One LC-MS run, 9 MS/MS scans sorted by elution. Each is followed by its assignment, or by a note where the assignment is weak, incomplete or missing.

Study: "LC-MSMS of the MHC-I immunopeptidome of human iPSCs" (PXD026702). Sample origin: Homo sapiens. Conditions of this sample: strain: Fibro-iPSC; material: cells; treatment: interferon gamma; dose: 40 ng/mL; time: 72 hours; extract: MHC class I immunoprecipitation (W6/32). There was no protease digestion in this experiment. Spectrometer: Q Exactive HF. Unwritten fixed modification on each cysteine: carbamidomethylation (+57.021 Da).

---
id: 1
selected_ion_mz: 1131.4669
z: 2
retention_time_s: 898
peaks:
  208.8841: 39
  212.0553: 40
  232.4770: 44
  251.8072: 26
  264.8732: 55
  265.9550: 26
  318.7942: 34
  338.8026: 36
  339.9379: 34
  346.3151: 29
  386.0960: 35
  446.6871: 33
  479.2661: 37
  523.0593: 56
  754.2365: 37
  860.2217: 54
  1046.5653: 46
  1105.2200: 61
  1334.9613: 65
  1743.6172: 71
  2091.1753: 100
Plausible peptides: unassigned

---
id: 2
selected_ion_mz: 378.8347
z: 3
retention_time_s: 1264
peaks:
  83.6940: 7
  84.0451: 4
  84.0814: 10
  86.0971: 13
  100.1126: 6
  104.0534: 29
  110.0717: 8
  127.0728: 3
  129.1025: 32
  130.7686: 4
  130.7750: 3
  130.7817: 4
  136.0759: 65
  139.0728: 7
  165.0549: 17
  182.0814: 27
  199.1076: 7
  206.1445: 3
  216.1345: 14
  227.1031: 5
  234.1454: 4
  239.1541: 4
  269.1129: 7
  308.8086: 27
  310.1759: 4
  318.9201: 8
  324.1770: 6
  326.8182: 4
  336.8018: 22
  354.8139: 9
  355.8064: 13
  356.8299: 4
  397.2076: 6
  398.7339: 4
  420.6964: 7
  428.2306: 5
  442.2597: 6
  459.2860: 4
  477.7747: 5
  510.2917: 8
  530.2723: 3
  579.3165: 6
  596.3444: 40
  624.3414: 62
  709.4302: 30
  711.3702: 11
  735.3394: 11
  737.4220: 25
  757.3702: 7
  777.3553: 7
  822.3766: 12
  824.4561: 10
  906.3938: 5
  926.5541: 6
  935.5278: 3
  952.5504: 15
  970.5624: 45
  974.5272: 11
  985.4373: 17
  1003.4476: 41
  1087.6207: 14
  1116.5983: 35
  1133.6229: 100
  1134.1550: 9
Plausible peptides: {"MPEKNEHSY": "very likely, 90%"}
Mass error: +1.0 ppm | Bond coverage: 5 of 8 | Order not fixed by the main ion series: K4-H7
Peak annotations:
  182.08 y1
  269.11 y2
  777.36 y6
  906.39 y7
  1003.45 y8
  985.44 y8-H2O
  735.34 int(PEKNEH)
  84.05 imm E-H2O
  84.08 imm K-NH3
  104.05 imm M
  110.07 imm H
  136.08 imm Y

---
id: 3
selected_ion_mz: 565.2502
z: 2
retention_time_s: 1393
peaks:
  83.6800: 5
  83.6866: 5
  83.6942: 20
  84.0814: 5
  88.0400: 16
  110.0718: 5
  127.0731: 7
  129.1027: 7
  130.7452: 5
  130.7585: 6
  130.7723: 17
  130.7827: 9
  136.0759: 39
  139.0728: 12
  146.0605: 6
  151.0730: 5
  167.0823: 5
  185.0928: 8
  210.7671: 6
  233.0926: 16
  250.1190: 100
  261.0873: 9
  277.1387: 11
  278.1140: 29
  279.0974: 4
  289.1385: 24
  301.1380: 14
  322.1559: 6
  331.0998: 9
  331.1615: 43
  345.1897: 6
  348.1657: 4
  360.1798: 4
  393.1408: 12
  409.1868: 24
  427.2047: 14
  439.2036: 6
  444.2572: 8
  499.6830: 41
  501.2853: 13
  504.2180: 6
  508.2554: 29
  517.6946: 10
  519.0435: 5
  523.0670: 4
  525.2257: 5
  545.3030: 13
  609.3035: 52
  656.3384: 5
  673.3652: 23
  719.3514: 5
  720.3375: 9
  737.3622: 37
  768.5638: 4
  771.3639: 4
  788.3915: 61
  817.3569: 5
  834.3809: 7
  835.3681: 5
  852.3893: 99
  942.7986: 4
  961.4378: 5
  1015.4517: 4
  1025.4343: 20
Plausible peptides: no peptide assigned

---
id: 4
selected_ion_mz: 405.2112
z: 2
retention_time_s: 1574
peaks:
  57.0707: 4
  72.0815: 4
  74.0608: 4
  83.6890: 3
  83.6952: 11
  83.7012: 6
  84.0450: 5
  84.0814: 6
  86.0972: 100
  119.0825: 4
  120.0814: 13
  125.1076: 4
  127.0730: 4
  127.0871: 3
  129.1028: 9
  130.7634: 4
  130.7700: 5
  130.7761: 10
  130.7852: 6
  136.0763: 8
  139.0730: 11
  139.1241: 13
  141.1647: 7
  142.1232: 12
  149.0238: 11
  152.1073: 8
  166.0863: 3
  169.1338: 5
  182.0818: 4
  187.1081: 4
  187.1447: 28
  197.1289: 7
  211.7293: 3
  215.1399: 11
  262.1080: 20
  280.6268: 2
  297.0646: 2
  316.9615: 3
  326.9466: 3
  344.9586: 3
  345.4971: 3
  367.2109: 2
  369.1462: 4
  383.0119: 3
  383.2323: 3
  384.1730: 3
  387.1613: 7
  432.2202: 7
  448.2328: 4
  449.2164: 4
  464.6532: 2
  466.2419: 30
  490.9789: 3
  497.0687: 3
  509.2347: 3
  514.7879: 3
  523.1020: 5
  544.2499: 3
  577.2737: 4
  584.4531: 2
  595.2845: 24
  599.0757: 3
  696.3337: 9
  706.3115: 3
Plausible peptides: none found

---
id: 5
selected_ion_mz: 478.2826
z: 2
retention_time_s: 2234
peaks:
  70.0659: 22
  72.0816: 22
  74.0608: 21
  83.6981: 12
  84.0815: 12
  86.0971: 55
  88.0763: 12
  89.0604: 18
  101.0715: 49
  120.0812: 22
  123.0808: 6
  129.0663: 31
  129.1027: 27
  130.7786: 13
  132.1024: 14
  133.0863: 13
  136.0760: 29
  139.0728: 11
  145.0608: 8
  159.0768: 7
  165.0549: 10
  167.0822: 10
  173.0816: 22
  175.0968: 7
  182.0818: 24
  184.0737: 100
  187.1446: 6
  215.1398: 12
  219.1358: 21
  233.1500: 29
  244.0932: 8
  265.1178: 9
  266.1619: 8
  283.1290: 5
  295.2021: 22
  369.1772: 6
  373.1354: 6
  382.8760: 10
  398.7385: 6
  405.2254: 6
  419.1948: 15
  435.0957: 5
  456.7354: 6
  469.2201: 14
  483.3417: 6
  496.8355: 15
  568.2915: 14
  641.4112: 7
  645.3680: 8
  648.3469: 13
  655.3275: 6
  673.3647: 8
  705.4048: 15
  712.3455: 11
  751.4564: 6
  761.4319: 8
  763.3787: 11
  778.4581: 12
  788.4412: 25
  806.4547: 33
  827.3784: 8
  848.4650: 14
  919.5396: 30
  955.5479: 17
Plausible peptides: {"HKVISGTTL": "toss-up, 40%"}
Peak annotations:
  132.10 y1
  233.15 y2
  266.16 b2
  215.14 y2-H2O
  705.40 b7-H2O
  806.45 b8-H2O
  72.08 imm V
  74.06 imm T
  84.08 imm K-NH3
  86.10 imm L/I

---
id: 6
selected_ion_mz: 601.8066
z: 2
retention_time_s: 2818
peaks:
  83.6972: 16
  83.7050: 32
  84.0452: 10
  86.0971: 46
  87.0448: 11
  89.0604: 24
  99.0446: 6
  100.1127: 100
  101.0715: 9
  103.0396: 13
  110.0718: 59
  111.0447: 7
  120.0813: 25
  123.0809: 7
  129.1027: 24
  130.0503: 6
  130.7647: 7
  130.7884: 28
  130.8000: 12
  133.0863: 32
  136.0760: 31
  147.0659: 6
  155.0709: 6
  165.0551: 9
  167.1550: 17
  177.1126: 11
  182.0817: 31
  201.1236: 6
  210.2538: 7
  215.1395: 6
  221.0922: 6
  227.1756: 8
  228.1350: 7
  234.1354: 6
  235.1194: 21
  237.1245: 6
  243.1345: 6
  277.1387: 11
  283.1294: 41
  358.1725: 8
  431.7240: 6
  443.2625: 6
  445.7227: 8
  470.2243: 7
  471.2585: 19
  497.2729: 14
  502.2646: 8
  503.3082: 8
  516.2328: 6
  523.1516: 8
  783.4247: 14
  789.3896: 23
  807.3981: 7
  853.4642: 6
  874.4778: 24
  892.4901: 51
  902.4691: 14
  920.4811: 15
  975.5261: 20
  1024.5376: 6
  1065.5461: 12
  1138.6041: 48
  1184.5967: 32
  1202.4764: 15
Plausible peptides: {"HPDEKSIITY": "very likely, 95%"}
Mass error: +0.6 ppm | Bond coverage: 6 of 9 | Order not fixed by the main ion series: E4-I7
Peak annotations:
  182.08 y1
  283.13 y2
  853.46 y7
  1065.55 y9
  235.12 b2
  807.40 b7
  920.48 b8
  789.39 b7-H2O
  902.47 b8-H2O
  502.26 b9-H2O++
  892.49 a8
  470.22 int(PDEK)
  84.05 imm E-H2O
  86.10 imm L/I
  110.07 imm H
  136.08 imm Y

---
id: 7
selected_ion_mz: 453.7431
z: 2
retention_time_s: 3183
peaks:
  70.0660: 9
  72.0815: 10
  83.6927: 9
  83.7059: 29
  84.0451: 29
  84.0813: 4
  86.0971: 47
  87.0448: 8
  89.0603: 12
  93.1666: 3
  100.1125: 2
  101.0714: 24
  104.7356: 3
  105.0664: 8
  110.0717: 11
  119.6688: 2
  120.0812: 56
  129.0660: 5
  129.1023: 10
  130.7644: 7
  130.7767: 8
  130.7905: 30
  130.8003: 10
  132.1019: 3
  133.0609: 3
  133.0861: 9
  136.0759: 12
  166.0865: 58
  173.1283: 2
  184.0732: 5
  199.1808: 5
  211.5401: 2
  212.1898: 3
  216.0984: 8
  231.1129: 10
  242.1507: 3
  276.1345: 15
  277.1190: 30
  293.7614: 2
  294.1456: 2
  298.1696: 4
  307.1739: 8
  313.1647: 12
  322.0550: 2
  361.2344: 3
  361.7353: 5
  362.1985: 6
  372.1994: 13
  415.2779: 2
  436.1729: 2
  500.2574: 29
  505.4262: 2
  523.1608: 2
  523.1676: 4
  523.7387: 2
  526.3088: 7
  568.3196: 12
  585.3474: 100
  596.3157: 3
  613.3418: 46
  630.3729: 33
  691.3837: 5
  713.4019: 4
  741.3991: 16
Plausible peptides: {"SQRAGLQF": "very likely, 85%"}
Mass error: -0.3 ppm | Bond coverage: 5 of 7 | Order not fixed by the main ion series: S1-Q2, A4-G5
Peak annotations:
  166.09 y1
  294.15 y2
  691.38 y6
  216.10 b2
  372.20 b3
  500.26 b5
  613.34 b6
  307.17 b6++
  741.40 b7
  276.13 y2-H2O
  277.12 y2-NH3
  596.32 b6-NH3
  298.17 b6-H2O++
  362.20 b7-H2O++
  585.35 a6
  713.40 a7
  242.15 int(AGL)
  84.05 imm Q-NH3
  86.10 imm L/I
  101.07 imm Q
  120.08 imm F

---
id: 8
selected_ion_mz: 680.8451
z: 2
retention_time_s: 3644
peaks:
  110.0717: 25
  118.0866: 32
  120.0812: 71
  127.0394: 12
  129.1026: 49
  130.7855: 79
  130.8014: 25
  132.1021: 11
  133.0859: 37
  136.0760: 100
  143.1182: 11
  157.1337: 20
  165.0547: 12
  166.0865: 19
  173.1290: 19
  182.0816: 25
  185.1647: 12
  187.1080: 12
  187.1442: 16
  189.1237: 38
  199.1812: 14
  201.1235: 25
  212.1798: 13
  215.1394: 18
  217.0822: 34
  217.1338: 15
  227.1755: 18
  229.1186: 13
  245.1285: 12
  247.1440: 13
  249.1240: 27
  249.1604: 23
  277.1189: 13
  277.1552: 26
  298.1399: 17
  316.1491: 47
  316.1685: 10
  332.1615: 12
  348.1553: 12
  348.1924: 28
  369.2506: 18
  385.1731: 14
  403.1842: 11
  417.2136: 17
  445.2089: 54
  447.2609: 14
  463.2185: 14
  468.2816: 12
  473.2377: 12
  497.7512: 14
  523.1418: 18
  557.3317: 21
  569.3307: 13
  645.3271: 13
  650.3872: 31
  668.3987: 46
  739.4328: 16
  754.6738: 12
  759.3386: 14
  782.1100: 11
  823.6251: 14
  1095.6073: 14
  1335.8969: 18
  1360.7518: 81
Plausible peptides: unassigned

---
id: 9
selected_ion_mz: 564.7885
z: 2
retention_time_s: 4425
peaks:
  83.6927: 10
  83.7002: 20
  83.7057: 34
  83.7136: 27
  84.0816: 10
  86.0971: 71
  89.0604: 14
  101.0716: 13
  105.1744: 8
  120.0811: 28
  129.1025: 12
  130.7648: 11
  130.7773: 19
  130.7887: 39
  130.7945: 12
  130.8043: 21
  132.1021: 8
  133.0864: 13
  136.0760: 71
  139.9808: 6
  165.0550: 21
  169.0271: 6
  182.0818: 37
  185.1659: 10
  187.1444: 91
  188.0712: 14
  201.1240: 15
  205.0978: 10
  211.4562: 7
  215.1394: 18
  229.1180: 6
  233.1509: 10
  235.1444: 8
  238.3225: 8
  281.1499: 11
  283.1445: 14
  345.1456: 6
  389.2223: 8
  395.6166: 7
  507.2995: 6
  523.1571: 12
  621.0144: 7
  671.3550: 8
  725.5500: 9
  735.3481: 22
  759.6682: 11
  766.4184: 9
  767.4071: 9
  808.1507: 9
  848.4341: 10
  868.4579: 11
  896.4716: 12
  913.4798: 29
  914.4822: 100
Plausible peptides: none found